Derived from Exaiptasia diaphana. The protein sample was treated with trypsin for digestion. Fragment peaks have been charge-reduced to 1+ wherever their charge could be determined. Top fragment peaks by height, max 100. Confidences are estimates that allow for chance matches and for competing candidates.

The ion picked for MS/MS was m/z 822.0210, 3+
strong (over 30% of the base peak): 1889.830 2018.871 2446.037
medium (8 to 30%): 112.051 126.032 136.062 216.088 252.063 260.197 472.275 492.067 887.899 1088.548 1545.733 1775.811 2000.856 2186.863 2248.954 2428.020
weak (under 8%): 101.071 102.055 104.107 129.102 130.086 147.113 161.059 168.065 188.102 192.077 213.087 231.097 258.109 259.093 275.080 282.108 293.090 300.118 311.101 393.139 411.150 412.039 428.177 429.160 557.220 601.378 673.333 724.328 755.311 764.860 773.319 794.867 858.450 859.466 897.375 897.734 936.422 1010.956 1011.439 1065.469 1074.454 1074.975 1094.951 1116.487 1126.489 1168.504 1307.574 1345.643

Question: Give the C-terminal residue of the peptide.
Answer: K (lysine).

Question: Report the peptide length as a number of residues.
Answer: A total of 21 residues.

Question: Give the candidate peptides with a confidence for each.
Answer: QSTEEN[+0.9840]GENEEQTEEEKPDLK [almost certain]

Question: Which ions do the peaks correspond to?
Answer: 147.113: y1; 260.197: y2; 472.275: y4; 858.450: y7; 1088.548: y9; 1345.643: y11; 673.333: y11++; 794.867: y13++; 887.899: y15++; 1889.830: y16; 2018.871: y17; 1074.454: y18++; 2248.954: y19; 1168.504: y20++; 129.102: y1-H2O; 130.086: y1-NH3; 936.422: y16-H2O++; 2000.856: y17-H2O; 1065.469: y18-H2O++; 1116.487: y19-NH3++; 300.118: b3-NH3; 428.177: b4-H2O; 429.160: b4-NH3; 557.220: b5-H2O; 2186.863: b19-H2O; 101.071: a1; 188.102: a2; 213.087: internal-PD; 231.097: internal-TE; 258.109: internal-EQ; 259.093: internal-EE; 102.055: immonium E

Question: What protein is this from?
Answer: Uncharacterized protein (A0A913X9C8), residues 158 to 178.